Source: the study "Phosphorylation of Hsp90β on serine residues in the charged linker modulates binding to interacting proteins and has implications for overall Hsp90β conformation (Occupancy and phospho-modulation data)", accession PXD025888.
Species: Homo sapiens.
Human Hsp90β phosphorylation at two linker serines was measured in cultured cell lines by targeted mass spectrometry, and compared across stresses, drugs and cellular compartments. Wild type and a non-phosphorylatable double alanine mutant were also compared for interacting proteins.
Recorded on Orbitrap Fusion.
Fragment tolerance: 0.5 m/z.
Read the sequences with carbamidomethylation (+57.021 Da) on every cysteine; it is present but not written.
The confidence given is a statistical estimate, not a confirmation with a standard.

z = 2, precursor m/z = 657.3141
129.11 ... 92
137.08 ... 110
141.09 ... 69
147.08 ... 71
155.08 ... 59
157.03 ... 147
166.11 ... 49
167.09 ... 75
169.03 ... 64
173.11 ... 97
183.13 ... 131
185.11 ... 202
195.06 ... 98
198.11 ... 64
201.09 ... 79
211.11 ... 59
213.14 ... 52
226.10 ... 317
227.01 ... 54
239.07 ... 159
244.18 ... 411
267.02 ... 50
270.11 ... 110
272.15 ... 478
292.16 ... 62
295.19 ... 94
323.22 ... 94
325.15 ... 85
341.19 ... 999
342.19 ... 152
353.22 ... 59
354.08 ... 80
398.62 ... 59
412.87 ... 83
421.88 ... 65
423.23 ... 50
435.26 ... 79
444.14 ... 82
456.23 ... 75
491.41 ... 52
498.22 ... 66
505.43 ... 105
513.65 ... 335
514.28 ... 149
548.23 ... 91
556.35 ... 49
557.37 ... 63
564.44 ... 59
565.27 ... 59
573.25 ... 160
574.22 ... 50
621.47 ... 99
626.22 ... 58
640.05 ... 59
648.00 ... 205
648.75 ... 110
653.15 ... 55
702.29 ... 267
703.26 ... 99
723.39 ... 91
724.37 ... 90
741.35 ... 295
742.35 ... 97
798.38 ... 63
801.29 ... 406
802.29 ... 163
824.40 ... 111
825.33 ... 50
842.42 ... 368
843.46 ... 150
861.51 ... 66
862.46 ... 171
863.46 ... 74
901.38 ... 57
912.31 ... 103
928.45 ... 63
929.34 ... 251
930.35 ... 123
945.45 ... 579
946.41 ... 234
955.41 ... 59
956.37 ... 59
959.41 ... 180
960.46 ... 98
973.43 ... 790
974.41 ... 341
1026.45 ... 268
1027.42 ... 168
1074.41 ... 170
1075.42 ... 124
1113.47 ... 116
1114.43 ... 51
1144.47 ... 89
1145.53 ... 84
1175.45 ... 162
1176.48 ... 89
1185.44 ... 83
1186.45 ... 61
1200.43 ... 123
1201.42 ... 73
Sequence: ISSPQVEEGDSR[Label:13C(6)15N(4)]
P(correct): 0.99
Mods: a heavy SILAC label on R12; Elemental formula: C46[13C]6H86N12[15N]4O23; Calculated monoisotopic mass: 1312.6134 Da; Error: +0.2 ppm; Intensity explained: 34%; Protein match: Wee1-like protein kinase (WEE1, P30291); Position in protein: 470-481; Order taken from the database: G9-D10
Fragment annotation:
y(1)-H2O 167.09
a(2) 173.11
b(2)-H2O 183.13
y(1) 185.11
b(2) 201.09
b(3)-H2O 270.11
y(2) 272.15
y(4) 444.14
y(9)^2 513.65
y(10)^2 557.37
y(5) 573.25
y(5) isotope 574.22
y(6) 702.29
y(6) isotope 703.26
b(7)-H2O 723.39
b(7) 741.35
b(7) isotope 742.35
y(7) 801.29
y(7) isotope 802.29
a(8) 842.42
y(8) 929.34
y(8) isotope 930.35
y(9) 1026.45
y(9) isotope 1027.42
y(10) 1113.47
y(10) isotope 1114.43
y(11) 1200.43
y(11) isotope 1201.42